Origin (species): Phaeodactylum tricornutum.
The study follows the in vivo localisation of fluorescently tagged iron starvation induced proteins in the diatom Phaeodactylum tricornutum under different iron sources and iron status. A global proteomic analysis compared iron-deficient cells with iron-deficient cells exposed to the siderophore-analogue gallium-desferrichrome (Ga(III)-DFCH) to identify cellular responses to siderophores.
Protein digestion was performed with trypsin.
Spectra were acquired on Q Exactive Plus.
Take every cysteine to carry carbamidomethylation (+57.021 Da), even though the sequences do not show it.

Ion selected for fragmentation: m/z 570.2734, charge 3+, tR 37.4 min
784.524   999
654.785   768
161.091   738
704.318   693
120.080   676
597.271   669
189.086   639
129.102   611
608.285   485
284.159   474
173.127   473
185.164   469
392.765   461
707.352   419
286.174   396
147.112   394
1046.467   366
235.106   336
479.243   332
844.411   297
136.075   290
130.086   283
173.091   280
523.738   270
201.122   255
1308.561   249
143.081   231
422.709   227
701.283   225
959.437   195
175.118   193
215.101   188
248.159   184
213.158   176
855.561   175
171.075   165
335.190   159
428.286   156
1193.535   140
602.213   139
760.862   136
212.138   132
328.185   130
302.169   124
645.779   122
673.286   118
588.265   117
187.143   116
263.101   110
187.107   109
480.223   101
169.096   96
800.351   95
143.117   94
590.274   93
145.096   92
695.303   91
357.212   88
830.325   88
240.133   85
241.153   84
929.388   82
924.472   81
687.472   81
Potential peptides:
1. TSIVDFSDHVEGSSTK (prob. 99%)
Modifications: none
Molecular formula: C72H113N19O29
Mass error: +1.9 ppm
Intensity explained: 71%
Backbone bonds with an ion: 13 of 15
Taxon: Phaeodactylum tricornutum
Order not shown by the fragments: T1-S2, G12-S13
Matched peaks:
120.080,Imm-F
129.102,y1-H2O
130.086,y1-NH3
147.112,y1
161.091,a2
171.075,b2-H2O
173.127,int SI-CO
185.164,int IV-CO
187.107,int VD-CO
189.086,b2
201.122,int SI
213.158,int IV
215.101,int VD
235.106,int FS
248.159,y2
263.101,int DF
284.159,b3-H2O
302.169,b3
328.185,int IVD
335.190,y3
422.709,y8++
479.243,y5
480.223,y9++
523.738,y10++
588.265,y11-H2O++
590.274,y6-H2O
597.271,y11++
608.285,y6
645.779,y12-H2O++
654.785,y12++
704.318,y13++
707.352,y7
760.862,y14++
844.411,y8
959.437,y9
1046.467,y10
1193.535,y11
1308.561,y12